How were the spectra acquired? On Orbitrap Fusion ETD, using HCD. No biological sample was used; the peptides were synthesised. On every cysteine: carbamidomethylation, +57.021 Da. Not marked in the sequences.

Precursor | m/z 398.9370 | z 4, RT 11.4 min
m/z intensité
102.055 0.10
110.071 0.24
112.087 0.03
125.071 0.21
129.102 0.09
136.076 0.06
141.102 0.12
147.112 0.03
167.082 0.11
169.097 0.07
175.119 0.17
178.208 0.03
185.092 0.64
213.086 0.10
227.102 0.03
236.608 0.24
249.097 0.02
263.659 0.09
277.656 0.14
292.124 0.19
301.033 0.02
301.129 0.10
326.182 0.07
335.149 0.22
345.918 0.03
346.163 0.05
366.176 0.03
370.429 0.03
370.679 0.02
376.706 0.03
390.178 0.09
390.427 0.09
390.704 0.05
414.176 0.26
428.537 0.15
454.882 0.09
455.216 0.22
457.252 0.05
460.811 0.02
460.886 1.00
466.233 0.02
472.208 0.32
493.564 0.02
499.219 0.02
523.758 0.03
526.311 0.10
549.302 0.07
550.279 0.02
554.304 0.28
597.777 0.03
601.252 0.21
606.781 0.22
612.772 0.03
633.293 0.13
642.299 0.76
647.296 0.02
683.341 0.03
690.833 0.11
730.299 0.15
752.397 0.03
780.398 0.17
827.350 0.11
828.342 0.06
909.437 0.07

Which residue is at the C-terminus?
Arginine [R].

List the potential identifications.
DPPASRAAPEEHCR (confident, 99%)

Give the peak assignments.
{"y1+": 175.119, "y2+": 335.149, "y3+": 472.208, "y3++": 236.608, "y4+": 601.252, "y4++": 301.129, "y5+": 730.299, "y6+": 827.350, "y6++": 414.176, "y10++": 606.781, "y11++": 642.299, "y11+++": 428.537, "y12+++": 460.886, "y12++++": 345.918, "b2+": 213.086, "y10-H2O++": 597.777, "y11-H2O++": 633.293, "a2+": 185.092, "int. PA-CO": 141.102, "int. PA": 169.097, "int. PE": 227.102, "int. PASRAA": 554.304, "imm(E)": 102.055, "imm(H)": 110.071, "imm(R-NH3)": 112.087, "y6+ iso1": 828.342}